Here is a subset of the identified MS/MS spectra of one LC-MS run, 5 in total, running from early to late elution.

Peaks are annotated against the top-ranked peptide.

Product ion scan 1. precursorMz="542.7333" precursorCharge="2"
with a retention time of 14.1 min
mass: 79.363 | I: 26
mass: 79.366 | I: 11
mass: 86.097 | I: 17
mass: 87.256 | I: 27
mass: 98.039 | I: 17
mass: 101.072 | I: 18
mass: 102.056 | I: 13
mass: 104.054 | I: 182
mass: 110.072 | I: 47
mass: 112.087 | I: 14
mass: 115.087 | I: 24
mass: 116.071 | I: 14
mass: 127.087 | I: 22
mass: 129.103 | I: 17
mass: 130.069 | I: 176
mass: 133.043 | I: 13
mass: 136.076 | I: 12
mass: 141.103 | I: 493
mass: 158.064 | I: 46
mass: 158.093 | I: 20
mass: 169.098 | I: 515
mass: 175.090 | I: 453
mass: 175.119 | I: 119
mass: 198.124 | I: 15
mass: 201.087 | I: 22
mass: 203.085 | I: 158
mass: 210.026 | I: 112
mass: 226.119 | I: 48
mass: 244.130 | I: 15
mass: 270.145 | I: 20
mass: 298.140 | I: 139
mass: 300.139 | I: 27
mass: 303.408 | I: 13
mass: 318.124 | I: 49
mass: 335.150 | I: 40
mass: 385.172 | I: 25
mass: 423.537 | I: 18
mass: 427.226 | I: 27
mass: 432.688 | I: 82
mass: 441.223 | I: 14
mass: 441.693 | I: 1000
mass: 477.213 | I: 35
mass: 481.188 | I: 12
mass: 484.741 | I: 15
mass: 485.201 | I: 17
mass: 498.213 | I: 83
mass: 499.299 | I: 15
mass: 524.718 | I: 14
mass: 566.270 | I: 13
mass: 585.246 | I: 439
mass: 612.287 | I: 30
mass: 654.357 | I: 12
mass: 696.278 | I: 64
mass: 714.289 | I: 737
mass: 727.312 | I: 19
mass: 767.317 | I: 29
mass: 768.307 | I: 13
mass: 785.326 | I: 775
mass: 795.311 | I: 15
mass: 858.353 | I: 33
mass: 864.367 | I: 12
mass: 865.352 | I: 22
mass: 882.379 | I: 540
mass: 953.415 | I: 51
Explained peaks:
* 102.06 = Imm-E
* 104.05 = Imm-M
* 112.09 = Imm-R-NH3
* 133.04 = Imm-C(cam)
* 136.08 = Imm-Y
* 141.10 = internal-AP-CO
* 158.09 = y1-NH3
* 169.10 = internal-AP
* 175.09 = a2
* 175.12 = y1
* 201.09 = internal-AE
* 203.09 = b2
* 298.14 = internal-PAE
* 300.14 = b3
* 318.12 = y2-NH3
* 335.15 = y2
* 385.17 = internal-PAES
* 432.69 = y7-H2O^2
* 441.69 = y7^2
* 477.21 = y8^2
* 481.19 = y3-NH3
* 498.21 = y3
* 585.25 = y4
* 696.28 = y5-H2O
* 714.29 = y5
* 767.32 = y6-H2O
* 768.31 = y6-NH3
* 785.33 = y6
* 864.37 = y7-H2O
* 865.35 = y7-NH3
* 882.38 = y7
* 953.42 = y8
Candidate: MAPAESYC(+57.02)R (99%)
Chemical formula: C44H69N13O15S2
Precursor error: +4.0 ppm
From protein: Pyruvate:ferredoxin oxidoreductase, gamma subunit (porC, A0A0S4KW02)
Order not shown by the fragments: none

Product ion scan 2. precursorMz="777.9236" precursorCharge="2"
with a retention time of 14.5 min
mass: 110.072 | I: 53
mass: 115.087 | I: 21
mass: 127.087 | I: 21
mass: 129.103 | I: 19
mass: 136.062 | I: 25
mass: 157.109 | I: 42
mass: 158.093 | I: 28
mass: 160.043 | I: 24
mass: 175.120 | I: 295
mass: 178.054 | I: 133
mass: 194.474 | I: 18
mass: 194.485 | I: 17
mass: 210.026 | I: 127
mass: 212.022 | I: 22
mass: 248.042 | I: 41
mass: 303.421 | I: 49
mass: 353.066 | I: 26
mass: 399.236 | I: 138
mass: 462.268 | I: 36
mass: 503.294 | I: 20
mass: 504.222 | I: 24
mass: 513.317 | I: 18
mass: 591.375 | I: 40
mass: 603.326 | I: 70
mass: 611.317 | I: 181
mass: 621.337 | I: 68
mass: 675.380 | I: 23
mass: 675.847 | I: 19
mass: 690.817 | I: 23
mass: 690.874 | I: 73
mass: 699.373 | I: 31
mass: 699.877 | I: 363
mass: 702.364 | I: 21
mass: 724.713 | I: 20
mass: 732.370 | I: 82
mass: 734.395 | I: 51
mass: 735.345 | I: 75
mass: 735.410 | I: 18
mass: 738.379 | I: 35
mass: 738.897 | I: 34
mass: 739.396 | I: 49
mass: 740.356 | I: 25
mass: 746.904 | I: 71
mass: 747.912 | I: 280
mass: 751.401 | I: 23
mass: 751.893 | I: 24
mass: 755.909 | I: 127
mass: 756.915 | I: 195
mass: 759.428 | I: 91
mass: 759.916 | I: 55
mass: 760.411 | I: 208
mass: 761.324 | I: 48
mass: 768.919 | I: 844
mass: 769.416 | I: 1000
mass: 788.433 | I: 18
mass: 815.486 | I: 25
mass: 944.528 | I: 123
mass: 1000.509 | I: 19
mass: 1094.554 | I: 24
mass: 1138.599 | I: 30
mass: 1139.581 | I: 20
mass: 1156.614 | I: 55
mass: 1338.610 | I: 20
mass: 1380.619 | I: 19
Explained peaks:
* 157.11 = y1-H2O
* 158.09 = y1-NH3
* 175.12 = y1
* 399.24 = b3
* 503.29 = y4
* 611.32 = b5
* 690.87 = b12^2
* 699.88 = y12^2
* 740.36 = b6
* 768.92 = p-H2O^2
* 769.42 = p-NH3^2
* 815.49 = y7
* 944.53 = y8
* 1138.60 = y10-H2O
* 1139.58 = y10-NH3
* 1156.61 = y10
Candidate: RLEPDEVGRQTVR (99%)
Chemical formula: C64H111N23O22
Precursor error: +3.4 ppm
From protein: Glucose-6-phosphate 1-dehydrogenase (zwf, A0A0S4KR21)
Order not shown by the fragments: L2-E3, P4-D5, V7-R9, Q10-V12

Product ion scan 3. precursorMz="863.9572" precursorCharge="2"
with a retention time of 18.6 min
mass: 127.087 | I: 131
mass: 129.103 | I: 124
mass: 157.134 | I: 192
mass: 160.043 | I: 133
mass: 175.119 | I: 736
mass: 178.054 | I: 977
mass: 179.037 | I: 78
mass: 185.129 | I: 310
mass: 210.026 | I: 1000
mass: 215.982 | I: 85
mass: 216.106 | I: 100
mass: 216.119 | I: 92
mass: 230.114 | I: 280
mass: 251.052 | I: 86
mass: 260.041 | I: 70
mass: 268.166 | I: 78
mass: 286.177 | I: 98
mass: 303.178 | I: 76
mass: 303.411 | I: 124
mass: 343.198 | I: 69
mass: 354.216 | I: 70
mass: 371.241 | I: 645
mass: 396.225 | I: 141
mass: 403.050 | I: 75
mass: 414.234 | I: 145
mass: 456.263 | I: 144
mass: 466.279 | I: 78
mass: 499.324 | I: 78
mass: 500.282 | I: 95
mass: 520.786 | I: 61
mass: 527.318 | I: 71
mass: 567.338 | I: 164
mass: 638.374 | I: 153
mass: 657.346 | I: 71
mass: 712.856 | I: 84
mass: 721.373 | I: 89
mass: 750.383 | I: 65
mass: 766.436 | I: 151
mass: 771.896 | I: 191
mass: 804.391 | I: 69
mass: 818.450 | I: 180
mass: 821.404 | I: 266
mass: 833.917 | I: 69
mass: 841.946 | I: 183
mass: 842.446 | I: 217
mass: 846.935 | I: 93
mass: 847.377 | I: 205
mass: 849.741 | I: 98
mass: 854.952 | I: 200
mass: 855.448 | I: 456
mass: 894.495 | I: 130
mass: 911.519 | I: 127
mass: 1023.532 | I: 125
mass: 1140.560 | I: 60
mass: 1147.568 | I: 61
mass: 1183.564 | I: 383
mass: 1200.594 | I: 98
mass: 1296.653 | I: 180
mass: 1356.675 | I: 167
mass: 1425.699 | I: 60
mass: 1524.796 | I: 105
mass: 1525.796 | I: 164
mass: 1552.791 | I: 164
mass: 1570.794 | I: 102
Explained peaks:
* 157.13 = a2
* 175.12 = y1
* 185.13 = b2
* 230.11 = internal-TQ
* 268.17 = b3-H2O
* 286.18 = b3
* 343.20 = internal-LTQ
* 354.22 = y3-NH3
* 371.24 = y3
* 396.23 = b4-H2O
* 414.23 = b4
* 456.26 = y8^2
* 499.32 = a5
* 520.79 = y9^2
* 527.32 = b5
* 567.34 = y5-NH3
* 638.37 = y6-NH3
* 657.35 = y11^2
* 712.86 = y12-NH3^2
* 721.37 = y12^2
* 766.44 = y7-NH3
* 771.90 = y13^2
* 854.95 = p-H2O^2
* 855.45 = p-NH3^2
* 894.50 = y8-NH3
* 911.52 = y8
* 1023.53 = y9-NH3
* 1200.59 = y10
* 1296.65 = y11-NH3
* 1356.68 = b12
* 1524.80 = a14
* 1525.80 = a14 M+1
* 1552.79 = b14
Candidate: ALTQLC(+57.02)EQQAGRPVR (99%)
Chemical formula: C71H123N25O23S
Precursor error: +3.1 ppm
From protein: DNA polymerase III subunit gamma/tau (dnaX, A0A0S4KUG3)
Order not shown by the fragments: A1-L2, Q8-R12, P13-V14

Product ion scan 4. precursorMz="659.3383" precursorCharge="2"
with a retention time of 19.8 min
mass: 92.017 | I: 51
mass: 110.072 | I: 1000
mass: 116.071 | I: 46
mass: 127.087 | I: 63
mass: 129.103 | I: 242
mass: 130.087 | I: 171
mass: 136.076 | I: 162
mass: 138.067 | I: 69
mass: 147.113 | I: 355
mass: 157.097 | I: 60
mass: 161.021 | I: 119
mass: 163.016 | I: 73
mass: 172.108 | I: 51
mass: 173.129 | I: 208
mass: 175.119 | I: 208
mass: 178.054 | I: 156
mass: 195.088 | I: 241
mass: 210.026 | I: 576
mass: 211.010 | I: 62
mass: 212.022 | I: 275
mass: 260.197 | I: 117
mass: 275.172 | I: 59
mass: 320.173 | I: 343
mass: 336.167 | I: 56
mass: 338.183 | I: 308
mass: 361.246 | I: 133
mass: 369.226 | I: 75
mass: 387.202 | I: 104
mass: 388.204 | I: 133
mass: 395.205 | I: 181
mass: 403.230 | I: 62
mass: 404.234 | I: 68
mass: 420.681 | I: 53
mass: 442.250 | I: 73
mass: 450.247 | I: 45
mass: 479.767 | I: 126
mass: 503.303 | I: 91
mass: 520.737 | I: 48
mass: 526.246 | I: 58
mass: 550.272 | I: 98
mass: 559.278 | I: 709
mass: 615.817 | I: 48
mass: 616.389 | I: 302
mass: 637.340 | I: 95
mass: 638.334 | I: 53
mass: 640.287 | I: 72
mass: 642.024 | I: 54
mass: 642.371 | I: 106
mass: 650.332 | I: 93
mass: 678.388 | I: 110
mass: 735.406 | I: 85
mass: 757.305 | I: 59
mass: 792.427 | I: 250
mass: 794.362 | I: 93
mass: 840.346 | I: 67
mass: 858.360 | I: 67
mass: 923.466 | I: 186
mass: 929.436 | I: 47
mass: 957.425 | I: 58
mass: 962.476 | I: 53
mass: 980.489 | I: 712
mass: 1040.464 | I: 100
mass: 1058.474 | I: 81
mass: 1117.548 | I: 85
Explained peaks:
* 110.07 = Imm-H
* 129.10 = y1-H2O
* 130.09 = y1-NH3
* 136.08 = Imm-Y
* 147.11 = y1
* 173.13 = a2
* 195.09 = internal-HG
* 260.20 = y2
* 320.17 = b3-H2O
* 338.18 = b3
* 361.25 = y3
* 388.20 = y8-NH3^2
* 395.21 = b4
* 520.74 = b11-H2O^2
* 526.25 = b5
* 550.27 = y11-H2O^2
* 559.28 = y11^2
* 615.82 = y12^2
* 640.29 = b7
* 650.33 = p-H2O^2
* 678.39 = y6
* 735.41 = y7
* 792.43 = y8
* 794.36 = b9
* 923.47 = y9
* 929.44 = a10
* 957.43 = b10
* 962.48 = y10-H2O
* 980.49 = y10
* 1040.46 = b11-H2O
* 1058.47 = b11
* 1117.55 = y11
Candidate: SLHGMGGPGYTIK (99%)
Chemical formula: C58H92N16O17S
Precursor error: +5.6 ppm
From protein: Peptidyl-prolyl cis-trans isomerase (ppiB, A0A0S4KTT3)
Order not shown by the fragments: P8-G9

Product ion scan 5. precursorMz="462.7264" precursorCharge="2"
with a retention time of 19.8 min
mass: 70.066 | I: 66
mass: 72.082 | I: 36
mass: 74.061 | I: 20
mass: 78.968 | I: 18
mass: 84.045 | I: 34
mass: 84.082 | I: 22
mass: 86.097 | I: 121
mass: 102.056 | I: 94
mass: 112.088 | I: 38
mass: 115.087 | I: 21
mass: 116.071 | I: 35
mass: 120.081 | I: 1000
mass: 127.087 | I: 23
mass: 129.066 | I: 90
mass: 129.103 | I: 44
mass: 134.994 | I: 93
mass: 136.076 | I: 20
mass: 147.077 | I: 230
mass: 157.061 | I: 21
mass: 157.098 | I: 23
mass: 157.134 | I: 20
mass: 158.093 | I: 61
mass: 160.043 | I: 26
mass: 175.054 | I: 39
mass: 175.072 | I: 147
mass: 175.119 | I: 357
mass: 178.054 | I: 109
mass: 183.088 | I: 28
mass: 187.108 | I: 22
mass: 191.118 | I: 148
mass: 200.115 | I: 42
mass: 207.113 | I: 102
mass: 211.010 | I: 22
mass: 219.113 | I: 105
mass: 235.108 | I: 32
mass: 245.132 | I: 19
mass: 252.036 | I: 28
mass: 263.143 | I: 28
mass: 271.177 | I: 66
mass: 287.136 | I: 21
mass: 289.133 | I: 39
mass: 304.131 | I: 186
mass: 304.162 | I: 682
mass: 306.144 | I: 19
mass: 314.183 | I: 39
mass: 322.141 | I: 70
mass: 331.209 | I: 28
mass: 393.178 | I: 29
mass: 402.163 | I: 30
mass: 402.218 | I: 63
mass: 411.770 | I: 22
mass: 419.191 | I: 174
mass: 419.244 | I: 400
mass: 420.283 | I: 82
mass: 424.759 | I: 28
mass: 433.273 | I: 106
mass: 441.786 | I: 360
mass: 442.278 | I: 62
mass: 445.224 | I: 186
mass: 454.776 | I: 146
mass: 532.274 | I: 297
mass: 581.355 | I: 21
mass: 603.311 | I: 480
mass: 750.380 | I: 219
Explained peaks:
* 84.05 = Imm-E-H2O
* 86.10 = Imm-L/I
* 102.06 = Imm-E
* 112.09 = Imm-R-NH3
* 120.08 = Imm-F
* 147.08 = a2
* 157.06 = b2-H2O
* 158.09 = y1-NH3
* 175.07 = b2
* 175.12 = y1
* 191.12 = internal-FA-CO
* 207.11 = internal-SF-CO
* 219.11 = internal-FA
* 235.11 = internal-SF
* 287.14 = y2-NH3
* 304.13 = b3-H2O
* 304.16 = y2
* 306.14 = internal-SFA
* 322.14 = b3
* 393.18 = b4
* 402.16 = y3-NH3
* 419.19 = y3
* 532.27 = y4
* 603.31 = y5
* 750.38 = y6
Candidate: SSFAIDER (99%)
Chemical formula: C39H61N11O15
Precursor error: +3.7 ppm
From protein: Uncharacterized protein (NITINOP_0233, A0A0S4KPF0)
Order not shown by the fragments: none

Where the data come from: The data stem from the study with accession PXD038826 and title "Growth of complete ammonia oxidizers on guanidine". Organism of origin: Candidatus Nitrospira inopinata. Protein cleavage by trypsin. Acquisition: HCD on Q Exactive HF.